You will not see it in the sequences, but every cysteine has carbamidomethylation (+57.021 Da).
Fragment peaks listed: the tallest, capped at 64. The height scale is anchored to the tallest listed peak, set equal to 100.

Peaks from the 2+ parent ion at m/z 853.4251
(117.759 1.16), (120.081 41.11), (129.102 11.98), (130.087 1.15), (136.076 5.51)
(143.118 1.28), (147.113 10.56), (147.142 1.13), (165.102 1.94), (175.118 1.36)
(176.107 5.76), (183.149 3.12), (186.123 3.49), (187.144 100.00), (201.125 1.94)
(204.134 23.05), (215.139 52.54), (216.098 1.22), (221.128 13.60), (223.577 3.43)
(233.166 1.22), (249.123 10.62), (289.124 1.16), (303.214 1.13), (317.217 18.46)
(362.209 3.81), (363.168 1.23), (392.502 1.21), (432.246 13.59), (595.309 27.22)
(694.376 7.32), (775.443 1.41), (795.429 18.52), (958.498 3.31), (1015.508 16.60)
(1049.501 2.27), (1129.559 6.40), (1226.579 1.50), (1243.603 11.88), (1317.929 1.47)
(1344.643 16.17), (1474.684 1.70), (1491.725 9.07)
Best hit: TIFTNNGYTVYDLGK [confident]
PTMs: none
Calculated mass: 1704.8359 Da
Precursor error: -0.1 ppm
Share of listed intensity explained: 94%
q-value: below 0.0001
Ion assignments: 120.081: Imm-F, 129.102: y1-H2O, 130.087: y1-NH3, 136.076: Imm-Y, 147.113: y1, 186.123: y2-H2O, 187.144: a2, 201.125: int(TV), 204.134: y2, 215.139: b2, 216.098: int(TN), 221.128: int(FT-CO), 249.123: int(FT), 317.217: y3, 362.209: b3, 363.168: int(FTN), 432.246: y4, 595.309: y5, 694.376: y6, 795.429: y7, 958.498: y8, 1015.508: y9, 1129.559: y10, 1226.579: y11-NH3, 1243.603: y11, 1344.643: y12, 1474.684: y13-NH3, 1491.725: y13

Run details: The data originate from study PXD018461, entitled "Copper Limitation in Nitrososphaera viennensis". organism=Nitrososphaera viennensis EN76. The sample: strain: EN76; material: cells; treatment: copper limitation (TETA chelator); time: 13 days; extract: TRIzol protein extract. The proteins had been digested by trypsin. Note that the instrument was Q Exactive Plus. These are deconvoluted peaks, so an ion of higher charge, the precursor included, can appear at its 1+ m/z.